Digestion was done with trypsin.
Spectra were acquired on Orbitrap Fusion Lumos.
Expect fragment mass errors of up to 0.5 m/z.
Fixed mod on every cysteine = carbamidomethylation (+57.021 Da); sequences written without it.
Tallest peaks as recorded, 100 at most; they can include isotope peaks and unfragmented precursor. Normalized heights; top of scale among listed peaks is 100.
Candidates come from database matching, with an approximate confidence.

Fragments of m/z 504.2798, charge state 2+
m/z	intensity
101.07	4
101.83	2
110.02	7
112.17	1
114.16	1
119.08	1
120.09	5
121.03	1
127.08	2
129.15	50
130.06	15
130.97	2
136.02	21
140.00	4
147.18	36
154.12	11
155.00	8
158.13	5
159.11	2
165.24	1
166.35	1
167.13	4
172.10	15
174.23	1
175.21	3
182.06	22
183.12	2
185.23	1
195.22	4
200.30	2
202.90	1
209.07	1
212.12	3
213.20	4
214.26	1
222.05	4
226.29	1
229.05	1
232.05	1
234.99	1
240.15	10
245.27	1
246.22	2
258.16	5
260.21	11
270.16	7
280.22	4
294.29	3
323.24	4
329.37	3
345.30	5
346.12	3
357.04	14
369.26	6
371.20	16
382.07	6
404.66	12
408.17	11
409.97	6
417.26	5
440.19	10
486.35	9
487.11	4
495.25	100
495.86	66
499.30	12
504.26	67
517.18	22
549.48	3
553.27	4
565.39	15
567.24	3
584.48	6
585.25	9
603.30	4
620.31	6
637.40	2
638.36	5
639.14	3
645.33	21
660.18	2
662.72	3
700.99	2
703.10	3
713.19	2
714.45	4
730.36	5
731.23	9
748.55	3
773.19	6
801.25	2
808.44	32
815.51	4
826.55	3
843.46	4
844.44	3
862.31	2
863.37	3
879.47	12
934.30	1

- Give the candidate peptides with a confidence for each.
  1. QAYKEQIK, 99%

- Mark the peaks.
  - 147.18: y(1)+
- 260.21: y(2)+
- 517.18: y(4)+
- 645.33: y(5)+
- 808.44: y(6)+
- 404.66: y(6)++
- 879.47: y(7)+
- 440.19: y(7)++
- 620.31: b(5)+
- 129.15: y(1)-H2O+
- 371.20: y(3)-NH3+
- 499.30: y(4)-H2O+
- 182.06: b(2)-H2O+
- 603.30: b(5)-NH3+
- 730.36: b(6)-H2O+
- 731.23: b(6)-NH3+
- 843.46: b(7)-H2O+
- 101.07: a(1)+
- 172.10: a(2)+
- 495.25: parent-H2O++
- 136.02: immonium Y

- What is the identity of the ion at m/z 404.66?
  For m/z 404.66, the assignment is y(6)++: the last 6 residues (YKEQIK), charge 2+.

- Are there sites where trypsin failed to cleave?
  1 missed: after K4.

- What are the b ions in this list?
  b5.